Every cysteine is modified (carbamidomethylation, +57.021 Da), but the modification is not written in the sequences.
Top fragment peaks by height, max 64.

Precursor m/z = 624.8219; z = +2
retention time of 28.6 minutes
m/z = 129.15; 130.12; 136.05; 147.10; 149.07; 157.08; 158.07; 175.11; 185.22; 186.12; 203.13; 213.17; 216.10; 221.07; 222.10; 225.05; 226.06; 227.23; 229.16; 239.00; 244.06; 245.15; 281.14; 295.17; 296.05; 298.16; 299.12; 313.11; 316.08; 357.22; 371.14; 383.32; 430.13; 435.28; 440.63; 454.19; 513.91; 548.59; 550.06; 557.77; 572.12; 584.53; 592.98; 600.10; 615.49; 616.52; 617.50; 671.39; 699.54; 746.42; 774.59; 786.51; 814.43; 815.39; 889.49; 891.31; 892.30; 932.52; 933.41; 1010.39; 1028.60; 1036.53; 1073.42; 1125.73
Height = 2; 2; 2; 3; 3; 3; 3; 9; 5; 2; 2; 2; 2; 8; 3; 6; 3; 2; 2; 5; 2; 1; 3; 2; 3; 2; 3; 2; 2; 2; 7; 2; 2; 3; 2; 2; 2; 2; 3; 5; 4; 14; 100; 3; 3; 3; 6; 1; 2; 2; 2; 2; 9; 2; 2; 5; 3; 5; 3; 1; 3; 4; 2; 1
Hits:
  RSGEAVVDM(+15.99)LR, good, 90%
PTMs: oxidation on M9
Monoisotopic mass: 1247.6292 Da
Precursor mass error: +0.0 ppm
Intensity explained: 13%
Backbone bonds with an ion: 4 of 10
Protein match: Dihydroxy-acid dehydratase (ilvD, I7FCR6)
Residues: 249-259
Protein's organism: Mycolicibacterium smegmatis
Observed mass: 1247.629 Da
Fragment annotation:
  175.11 y1
  814.43 b8
  158.07 y1-NH3
  157.08 y1-H2O
  435.28 y3
  244.06 b2
  786.51 a8
  815.39 b8 iso1
  129.15 a1
  699.54 b7

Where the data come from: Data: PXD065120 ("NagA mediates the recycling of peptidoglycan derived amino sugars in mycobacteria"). The sample was prepared from Mycolicibacterium smegmatis. Experimental condition: material: whole cells; medium: Middlebrook 7H9; time: mid-exponential phase (OD600 0.8); genotype: nagA deletion mutant. Digestion: trypsin. Measurements were performed with Orbitrap Fusion as the instrument. The fragment scans are low resolution (about ±0.5 m/z).